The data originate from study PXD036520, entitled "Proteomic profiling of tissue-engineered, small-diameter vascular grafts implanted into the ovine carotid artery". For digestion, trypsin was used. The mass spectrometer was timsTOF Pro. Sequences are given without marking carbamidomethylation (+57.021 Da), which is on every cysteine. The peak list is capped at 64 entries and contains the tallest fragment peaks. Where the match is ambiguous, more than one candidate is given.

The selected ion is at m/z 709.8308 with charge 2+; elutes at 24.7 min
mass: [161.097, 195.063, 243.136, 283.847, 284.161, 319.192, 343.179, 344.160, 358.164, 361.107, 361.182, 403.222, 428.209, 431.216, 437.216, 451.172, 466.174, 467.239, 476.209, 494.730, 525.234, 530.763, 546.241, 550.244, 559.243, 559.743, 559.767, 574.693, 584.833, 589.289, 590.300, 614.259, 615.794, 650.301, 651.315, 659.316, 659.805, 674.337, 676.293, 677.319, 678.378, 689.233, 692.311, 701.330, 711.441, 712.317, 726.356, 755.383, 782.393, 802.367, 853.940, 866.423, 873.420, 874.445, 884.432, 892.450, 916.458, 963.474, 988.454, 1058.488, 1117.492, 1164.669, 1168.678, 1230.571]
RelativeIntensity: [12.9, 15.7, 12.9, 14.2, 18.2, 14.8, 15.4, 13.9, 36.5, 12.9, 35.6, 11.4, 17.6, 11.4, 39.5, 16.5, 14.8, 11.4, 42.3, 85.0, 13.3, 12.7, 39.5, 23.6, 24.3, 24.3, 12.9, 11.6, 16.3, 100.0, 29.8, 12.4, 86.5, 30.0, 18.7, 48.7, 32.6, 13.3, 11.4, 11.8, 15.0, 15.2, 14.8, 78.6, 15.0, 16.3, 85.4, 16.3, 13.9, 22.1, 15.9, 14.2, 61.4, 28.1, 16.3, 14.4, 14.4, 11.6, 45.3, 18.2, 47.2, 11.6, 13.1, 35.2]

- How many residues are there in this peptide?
  It contains 12 residues.

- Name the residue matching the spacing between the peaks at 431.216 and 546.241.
  The distance between the peaks is 115.025, which fits the residue mass of aspartate (D), 115.027.

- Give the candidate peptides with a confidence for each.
  TSLEDFHLDEGR (almost certain)

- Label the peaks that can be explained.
  589.289 (y5); 615.794 (y10++); 726.356 (y6); 494.730 (y8++); 701.330 (prec-NH3++); 873.420 (y7); 659.316 (y11++); 1117.492 (y9); 988.454 (y8); 476.209 (y4); 437.216 (y7++); 546.241 (b5); 358.164 (internal LED); 361.182 (y3); 1230.571 (y10); 650.301 (y11-H2O++); 559.243 (y9++); 559.743 (y9++ iso1); 550.244 (y9-H2O++); 284.161 (b3-H2O); 1058.488 (b9); 428.209 (y7-H2O++); 343.179 (y3-H2O); 344.160 (y3-NH3); 243.136 (internal LE); 403.222 (a4); 431.216 (b4)

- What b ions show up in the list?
  b4, b5 and b9.

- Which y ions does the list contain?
  y3, y4, y5, y6, y7, y8, y9, y10 and y11.